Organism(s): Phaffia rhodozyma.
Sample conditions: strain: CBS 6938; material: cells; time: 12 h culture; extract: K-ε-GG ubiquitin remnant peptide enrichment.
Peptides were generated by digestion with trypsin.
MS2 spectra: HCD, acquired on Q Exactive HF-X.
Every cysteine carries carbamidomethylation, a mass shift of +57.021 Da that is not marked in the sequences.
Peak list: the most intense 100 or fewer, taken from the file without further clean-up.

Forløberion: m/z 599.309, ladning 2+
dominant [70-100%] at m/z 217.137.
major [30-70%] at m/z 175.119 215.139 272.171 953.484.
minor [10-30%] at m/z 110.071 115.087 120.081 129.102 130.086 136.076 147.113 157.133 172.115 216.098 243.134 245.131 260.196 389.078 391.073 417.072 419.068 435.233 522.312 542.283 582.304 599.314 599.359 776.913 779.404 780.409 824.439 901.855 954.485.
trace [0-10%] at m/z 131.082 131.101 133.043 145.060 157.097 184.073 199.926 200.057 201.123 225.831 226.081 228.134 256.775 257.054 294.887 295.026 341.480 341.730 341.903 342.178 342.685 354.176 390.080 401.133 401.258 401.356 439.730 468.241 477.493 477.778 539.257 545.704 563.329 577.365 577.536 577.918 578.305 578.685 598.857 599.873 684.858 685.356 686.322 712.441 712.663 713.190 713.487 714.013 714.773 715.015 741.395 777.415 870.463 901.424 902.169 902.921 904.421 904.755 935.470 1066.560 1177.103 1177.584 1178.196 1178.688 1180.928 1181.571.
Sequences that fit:
1. MIEK(gg)FYPR | firm
Chemical formula: C55H84N14O14S
Monoisotopic mass: 1196.6012 Da
Intensity explained: 32%
Organism: Phaffia rhodozyma
Neutral mass: 1196.603 Da
Specificity: one end was not made by the enzyme
Residues whose order the peaks leave open: none
Fragment assignments:
a2: 217.137
y6: 953.484
y2: 272.171
y1: 175.119
Imm-Y: 136.076
y4: 582.304
y5: 824.439
Imm-F: 120.081
y6 iso1: 954.485
y3: 435.233
b2: 245.131
y6-H2O^2+: 468.241
y7: 1066.560
y6-H2O: 935.470